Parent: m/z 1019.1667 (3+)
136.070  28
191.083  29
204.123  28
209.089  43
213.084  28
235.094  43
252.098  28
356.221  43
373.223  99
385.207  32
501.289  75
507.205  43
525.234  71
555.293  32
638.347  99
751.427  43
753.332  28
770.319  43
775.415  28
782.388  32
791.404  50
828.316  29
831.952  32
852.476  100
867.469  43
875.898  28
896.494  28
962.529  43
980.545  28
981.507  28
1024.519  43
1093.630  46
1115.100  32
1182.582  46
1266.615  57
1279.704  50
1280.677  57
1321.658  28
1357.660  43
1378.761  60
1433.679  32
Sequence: (pyro)-QPSTQSDTYSMLALGNVWLQTLHQPTR
Conf.: 0.99
Modifications: cyclisation to pyroglutamate on the N-terminus | Formula: C134H207N37O43S | Precursor error: -2.8 ppm | Intensity explained: 51% | Cleavages seen: 14 of 26 | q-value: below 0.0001 | Neutral mass: 3054.478 Da | Order not fixed by the main ion series: Q1-P2, S3-Q5, S6-L12, G15-N16, P25-R27
Peak labels: 373.22 [y3 +PTR]; 501.29 [y4 +Q]; 638.35 [y5 +H]; 751.43 [y6 +L]; 852.48 [y7 +T]; 980.55 [y8 +Q]; 1093.63 [y9 +L]; 1279.70 [y10 +W]; 1378.76 [y11 +V]; 775.42 [y13^2+ +GN]; 831.95 [y14^2+ +L]; 867.47 [y15^2+ +A]; 209.09 [b2 +(pyro)-QP]; 525.23 [b5 +STQ]; 962.53 [y8-18]; 1321.66 [y23-17^2+]; 191.08 [b2-18]

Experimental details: Sample: Homo sapiens. Protease: trypsin. The spectra were recorded on TripleTOF 5600.